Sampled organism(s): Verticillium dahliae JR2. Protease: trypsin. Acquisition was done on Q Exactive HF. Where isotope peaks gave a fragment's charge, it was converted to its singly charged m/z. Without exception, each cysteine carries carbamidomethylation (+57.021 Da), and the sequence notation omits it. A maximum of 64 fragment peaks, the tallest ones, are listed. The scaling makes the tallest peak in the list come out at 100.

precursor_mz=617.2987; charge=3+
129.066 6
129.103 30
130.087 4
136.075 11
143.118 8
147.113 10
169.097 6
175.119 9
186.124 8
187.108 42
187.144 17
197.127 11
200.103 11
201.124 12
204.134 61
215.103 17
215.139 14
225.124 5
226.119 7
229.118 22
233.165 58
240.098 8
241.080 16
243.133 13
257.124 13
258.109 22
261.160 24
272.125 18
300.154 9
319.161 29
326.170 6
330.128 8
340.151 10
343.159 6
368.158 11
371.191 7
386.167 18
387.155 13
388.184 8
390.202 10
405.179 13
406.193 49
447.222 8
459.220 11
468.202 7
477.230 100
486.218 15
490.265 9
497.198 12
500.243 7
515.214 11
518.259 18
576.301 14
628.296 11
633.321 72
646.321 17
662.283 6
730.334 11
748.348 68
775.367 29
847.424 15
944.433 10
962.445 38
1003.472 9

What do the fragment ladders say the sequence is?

Neutral precursor mass: 1848.874 Da, from m/z 617.2987 at charge 3+.

y series (read from the C-terminus; start 19.018, water plus a proton):
y1 147.113: +128.095 = K
y2 204.134: +57.021 = G
y3 319.161: +115.027 = D
y4 406.193: +87.032 = S
y5 477.230: +71.037 = A
y6 576.301: +99.071 = V
y7 633.321: +57.020 = G
y8 748.348: +115.027 = D
y9 847.424: +99.076 = V
y10 962.445: +115.021 = D
Step from the last y ion to MH+: 887.44 = a stretch of undetermined residues

b ladder, read from the N-terminal end, beginning with a proton (1.007):
b2 261.160: +260.153 = a gap consistent with F + L/I
b3 390.202: +129.042 = E
b4 447.222: +57.020 = G
b5 518.259: +71.037 = A
b6 646.321: +128.062 = Q
b7 775.367: +129.046 = E
b9 1003.472: +228.105 = a gap consistent with D + L/I, or E + V, or M + P, or N + N

Between the cleavages of b 775.367 and y 962.445, by the precursor mass: 113.08 = L/I

What the steps support is [260.153 Da]EGAQELDVDGVASDGK; they leave the rest open. Mass does not tell L from I, so L stands for either.

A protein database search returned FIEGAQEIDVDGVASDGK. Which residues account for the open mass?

260.153 Da is FI, whose residues add up to 260.152.
The peptide's calculated mass is 1848.874 Da.

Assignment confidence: 99%
Matched peaks: y1 +K (147.113); y2 +G (204.134); y3 +D (319.161); y4 +S (406.193); y5 +A (477.230); y6 +V (576.301); y7 +G (633.321); y8 +D (748.348); y9 +V (847.424); y10 +D (962.445); b2 +FI (261.160); b3 +E (390.202); b4 +G (447.222); b5 +A (518.259); b6 +Q (646.321); b7 +E (775.367); b9 +ID (1003.472); y1-H2O (129.103); y1-NH3 (130.087); y2-H2O (186.124); y2-NH3 (187.108); y4-H2O (388.184); y5-H2O (459.220); y8-H2O (730.334); y10-H2O (944.433); a2 (233.165); a5 (490.265); internal-GA (129.066); internal-AQ (200.103); internal-ID-CO (201.124); internal-DV (215.103); internal-IE-CO (215.139); internal-IE-H2O (225.124); internal-ID (229.118); internal-QE-H2O (240.098); internal-IE (243.133); internal-GAQ (257.124); internal-QE (258.109); internal-VDG (272.125); internal-IEG (300.154); internal-DVD (330.128); internal-DGVA (343.159); internal-QEI (371.191); internal-EGAQ (386.167); internal-QEID (486.218)